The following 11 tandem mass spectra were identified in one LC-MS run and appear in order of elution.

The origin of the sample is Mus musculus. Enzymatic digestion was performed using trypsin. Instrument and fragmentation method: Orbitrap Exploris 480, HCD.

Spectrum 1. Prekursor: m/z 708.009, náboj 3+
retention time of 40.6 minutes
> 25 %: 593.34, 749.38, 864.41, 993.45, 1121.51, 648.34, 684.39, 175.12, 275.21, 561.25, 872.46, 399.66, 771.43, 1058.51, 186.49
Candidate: KLEEALSTEGAEDTGNSDKK
Estimated confidence: high
Modified residues: none
Elemental formula: C86H144N24O38
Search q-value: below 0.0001
Fragment assignments: y7 at 749.38 | y8 at 864.41 | y9 at 993.45 | y11 at 1121.51 | y6 at 648.34 | b6 at 684.39 | y2 at 275.21 | y11²⁺ at 561.25 | b8 at 872.46 | b7 at 771.43

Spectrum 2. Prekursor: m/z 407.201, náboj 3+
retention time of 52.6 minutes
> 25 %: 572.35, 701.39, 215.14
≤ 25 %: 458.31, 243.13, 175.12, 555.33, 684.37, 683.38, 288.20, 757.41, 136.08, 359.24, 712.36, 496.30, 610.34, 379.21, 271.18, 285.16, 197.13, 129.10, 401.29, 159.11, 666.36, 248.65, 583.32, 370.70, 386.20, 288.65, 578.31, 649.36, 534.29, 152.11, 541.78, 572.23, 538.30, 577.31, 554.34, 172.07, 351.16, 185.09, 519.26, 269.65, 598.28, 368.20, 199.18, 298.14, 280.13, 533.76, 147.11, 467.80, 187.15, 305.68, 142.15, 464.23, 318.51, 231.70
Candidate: M(+15.99)ESVFNHAIR
Estimated confidence: high
Modified residues: oxidation on M1
Elemental formula: C52H82N16O16S
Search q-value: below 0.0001
Fragment assignments: y1 at 175.12 | y2 at 288.20 | y6 at 757.41 | y3 at 359.24 | y4 at 496.30 | y5 at 610.34 | y6²⁺ at 379.21 | y2-NH3 at 271.18 | y4²⁺ at 248.65 | y6-NH3²⁺ at 370.70 | y5²⁺ at 305.68

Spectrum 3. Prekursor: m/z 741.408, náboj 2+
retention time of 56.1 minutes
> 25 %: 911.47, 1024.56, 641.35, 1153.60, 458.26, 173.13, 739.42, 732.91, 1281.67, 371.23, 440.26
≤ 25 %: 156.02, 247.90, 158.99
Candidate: SIKELGDHVTNLR
Estimated confidence: high
Modified residues: none
Elemental formula: C63H108N20O21
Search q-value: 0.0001
Fragment assignments: y8 at 911.47 | y9 at 1024.56 | y11²⁺ at 641.35 | y10 at 1153.60 | b4 at 458.26 | a2 at 173.13 | y6 at 739.42 | y11 at 1281.67 | internal-IKE at 371.23 | b4-H2O at 440.26

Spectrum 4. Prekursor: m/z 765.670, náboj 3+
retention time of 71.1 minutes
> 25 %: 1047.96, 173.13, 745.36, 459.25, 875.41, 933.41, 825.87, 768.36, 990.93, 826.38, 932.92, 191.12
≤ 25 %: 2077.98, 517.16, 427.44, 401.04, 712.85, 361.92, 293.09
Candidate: SIDDDVDENEEDAYRSPLGR
Estimated confidence: high
Modified residues: none
Elemental formula: C93H143N27O41
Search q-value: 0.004
Fragment assignments: y18²⁺ at 1047.96 | a2 at 173.13 | y15²⁺ at 875.41 | y16²⁺ isotope at 933.41 | y14²⁺ at 825.87 | y13²⁺ at 768.36 | y16²⁺ at 932.92

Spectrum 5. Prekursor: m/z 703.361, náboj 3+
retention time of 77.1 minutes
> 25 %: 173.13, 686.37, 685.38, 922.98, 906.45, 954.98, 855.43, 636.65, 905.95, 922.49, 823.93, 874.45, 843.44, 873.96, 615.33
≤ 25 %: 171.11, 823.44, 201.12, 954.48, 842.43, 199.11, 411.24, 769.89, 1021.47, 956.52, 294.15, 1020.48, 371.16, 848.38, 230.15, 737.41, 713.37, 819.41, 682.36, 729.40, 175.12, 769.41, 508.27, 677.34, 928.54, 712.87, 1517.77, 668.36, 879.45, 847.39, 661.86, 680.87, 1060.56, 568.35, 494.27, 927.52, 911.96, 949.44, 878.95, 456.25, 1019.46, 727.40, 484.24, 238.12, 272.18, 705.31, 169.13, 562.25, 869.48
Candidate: TVPTGDLALRPGTVSGYEM(+15.99)K
Estimated confidence: high
Modified residues: oxidation on M19
Elemental formula: C91H150N24O31S
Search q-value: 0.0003
Fragment assignments: a2 at 173.13 | y17²⁺ isotope at 906.45 | y18²⁺ isotope at 954.98 | y16²⁺ at 855.43 | y18³⁺ at 636.65 | y17²⁺ at 905.95 | b17²⁺ at 843.44 | b2 at 201.12 | y18²⁺ at 954.48 | y2 at 294.15 | internal-PTGD at 371.16 | y2-CH4SO at 230.15 | y14-CH4SO²⁺ at 737.41 | y14²⁺ at 769.41 | y12²⁺ at 677.34 | y13²⁺ at 712.87 | y13-CH4SO²⁺ at 680.87 | b5 at 456.25 | internal-PTGDL at 484.24

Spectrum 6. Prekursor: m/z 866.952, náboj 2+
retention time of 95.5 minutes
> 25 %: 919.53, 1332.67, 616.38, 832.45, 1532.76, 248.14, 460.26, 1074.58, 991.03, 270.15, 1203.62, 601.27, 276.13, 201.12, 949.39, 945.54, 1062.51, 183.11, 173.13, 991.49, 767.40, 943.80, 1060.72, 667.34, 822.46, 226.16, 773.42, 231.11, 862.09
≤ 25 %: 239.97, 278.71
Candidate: VTSLEEELTDLRAEK
Estimated confidence: very high
Modified residues: none
Elemental formula: C73H125N19O29
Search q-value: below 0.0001
Fragment assignments: y11 at 1332.67 | y5 at 616.38 | y7 at 832.45 | y13 at 1532.76 | y9 at 1074.58 | b3-H2O at 270.15 | y10 at 1203.62 | b2 at 201.12 | y8 at 945.54 | b2-H2O at 183.11 | a2 at 173.13

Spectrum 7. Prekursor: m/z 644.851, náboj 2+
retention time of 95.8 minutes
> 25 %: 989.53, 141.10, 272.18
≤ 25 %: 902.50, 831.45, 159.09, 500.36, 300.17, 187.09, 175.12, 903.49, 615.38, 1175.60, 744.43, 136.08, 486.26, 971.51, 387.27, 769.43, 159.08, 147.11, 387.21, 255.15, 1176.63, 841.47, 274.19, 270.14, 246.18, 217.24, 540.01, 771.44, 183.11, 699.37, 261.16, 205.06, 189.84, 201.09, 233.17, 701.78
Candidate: LWSASEDLLVR
Estimated confidence: very high
Modified residues: none
Elemental formula: C58H93N15O18
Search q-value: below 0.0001
Fragment assignments: y9 at 989.53 | a2 at 272.18 | y8 at 902.50 | y7 at 831.45 | Imm-W at 159.09 | y4 at 500.36 | b2 at 300.17 | y1 at 175.12 | y5 at 615.38 | y10 at 1175.60 | y6 at 744.43 | y9-H2O²⁺ at 486.26 | y9-H2O at 971.51 | y3 at 387.27 | internal-SA at 159.08 | b3 at 387.21 | y2 at 274.19

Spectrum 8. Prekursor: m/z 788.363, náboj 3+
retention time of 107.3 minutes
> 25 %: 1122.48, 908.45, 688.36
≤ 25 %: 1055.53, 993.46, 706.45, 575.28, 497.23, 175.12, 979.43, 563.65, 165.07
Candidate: QFRDPEYGEWFGYLNQEGK
Estimated confidence: high
Modified residues: none
Elemental formula: C109H147N27O33
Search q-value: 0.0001
Fragment assignments: b9 at 1122.48 | y8 at 908.45 | y6 at 688.36 | y9 at 1055.53 | b8 at 993.46 | y5 at 575.28 | b8²⁺ at 497.23

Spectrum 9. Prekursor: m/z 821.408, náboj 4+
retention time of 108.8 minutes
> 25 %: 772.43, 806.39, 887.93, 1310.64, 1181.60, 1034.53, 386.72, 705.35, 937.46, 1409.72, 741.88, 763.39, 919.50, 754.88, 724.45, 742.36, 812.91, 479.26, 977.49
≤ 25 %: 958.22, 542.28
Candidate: VEHINLHPELDGQEYVVEFDFPGKDSIR
Estimated confidence: high
Modified residues: none
Elemental formula: C148H220N38O47
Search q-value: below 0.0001
Fragment assignments: y7 at 772.43 | b14²⁺ at 806.39 | b15²⁺ at 887.93 | y11 at 1310.64 | y10 at 1181.60 | y9 at 1034.53 | y7²⁺ at 386.72 | y12²⁺ at 705.35 | b16²⁺ at 937.46 | y12 at 1409.72 | b13²⁺ at 741.88 | y8 at 919.50 | y13²⁺ at 754.88 | b4 at 479.26

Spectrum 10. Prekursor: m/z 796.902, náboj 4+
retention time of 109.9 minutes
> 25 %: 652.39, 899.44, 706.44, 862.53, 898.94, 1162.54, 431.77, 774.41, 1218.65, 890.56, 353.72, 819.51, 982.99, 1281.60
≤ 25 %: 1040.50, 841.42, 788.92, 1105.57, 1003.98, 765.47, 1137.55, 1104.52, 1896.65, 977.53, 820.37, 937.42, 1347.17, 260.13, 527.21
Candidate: FILREDPAYLHYYDPAGGEDPLGAVHLR
Estimated confidence: high
Modified residues: none
Elemental formula: C147H214N38O42
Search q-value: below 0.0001
Fragment assignments: y6 at 652.39 | b14²⁺ isotope at 899.44 | y8 at 862.53 | b14²⁺ at 898.94 | y8²⁺ at 431.77 | b6 at 774.41 | b10 at 1218.65 | b16²⁺ at 982.99 | y19²⁺ at 1040.50 | b13²⁺ at 841.42 | b9 at 1105.57 | y7 at 765.47 | b19²⁺ at 1104.52 | y9 at 977.53 | internal-PAGGED at 527.21

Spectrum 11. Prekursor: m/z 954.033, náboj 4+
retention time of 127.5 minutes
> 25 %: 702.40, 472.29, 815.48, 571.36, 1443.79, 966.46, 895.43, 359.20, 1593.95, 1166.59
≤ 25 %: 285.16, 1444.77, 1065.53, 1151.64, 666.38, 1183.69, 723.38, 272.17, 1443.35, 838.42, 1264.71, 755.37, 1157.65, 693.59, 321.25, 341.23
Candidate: VANVELYYKAIQFYLEFKPLLLNDLLMVLSPR
Estimated confidence: high
Modified residues: none
Elemental formula: C183H286N40O46S
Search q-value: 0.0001
Fragment assignments: y6 at 702.40 | y4 at 472.29 | y7 at 815.48 | y5 at 571.36 | y3 at 359.20 | y14 at 1593.95 | b3 at 285.16 | internal-PLLLND at 666.38 | y2 at 272.17 | b11 at 1264.71 | y10 at 1157.65